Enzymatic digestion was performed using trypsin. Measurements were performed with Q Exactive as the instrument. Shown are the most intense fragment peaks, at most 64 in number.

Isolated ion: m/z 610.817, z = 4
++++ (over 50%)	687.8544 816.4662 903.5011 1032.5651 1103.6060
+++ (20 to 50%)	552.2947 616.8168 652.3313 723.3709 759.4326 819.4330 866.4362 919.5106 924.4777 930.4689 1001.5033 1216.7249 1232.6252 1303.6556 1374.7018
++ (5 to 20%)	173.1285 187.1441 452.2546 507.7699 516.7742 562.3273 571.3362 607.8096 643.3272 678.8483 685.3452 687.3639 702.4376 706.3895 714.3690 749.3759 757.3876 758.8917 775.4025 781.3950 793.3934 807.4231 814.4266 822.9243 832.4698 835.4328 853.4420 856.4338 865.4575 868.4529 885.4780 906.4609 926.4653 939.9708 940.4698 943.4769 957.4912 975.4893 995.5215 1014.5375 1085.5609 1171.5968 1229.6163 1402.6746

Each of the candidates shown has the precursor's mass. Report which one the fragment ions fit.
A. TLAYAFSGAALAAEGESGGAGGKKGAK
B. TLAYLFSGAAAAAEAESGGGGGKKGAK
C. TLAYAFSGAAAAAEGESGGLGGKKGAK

B: TLAYLFSGAAAAAEAESGGGGGKKGAK. Matched b and y ions per candidate: 7 for A, 20 for B and 0 for C.

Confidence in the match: 0.99
Explained peaks: 187.1441 (a2), 452.2546 (y11^2), 507.7699 (y12-H2O^2), 516.7742 (y12^2), 552.2947 (y13^2), 562.3273 (b5), 607.8096 (y14-H2O^2), 616.8168 (y14^2), 643.3272 (y15-H2O^2), 652.3313 (y15^2), 678.8483 (y16-H2O^2), 687.8544 (y16^2), 714.3690 (y17-H2O^2), 723.3709 (y17^2), 758.8917 (y18^2), 816.4662 (y10), 822.9243 (y20^2), 835.4328 (b8-H2O), 853.4420 (b8), 866.4362 (y21^2), 903.5011 (y11), 924.4777 (b9), 939.9708 (y22^2), 940.4698 (y22^2 M+1), 995.5215 (b10), 1014.5375 (y12-H2O), 1085.5609 (y13-H2O), 1232.6252 (y14), 1303.6556 (y15), 1374.7018 (y16)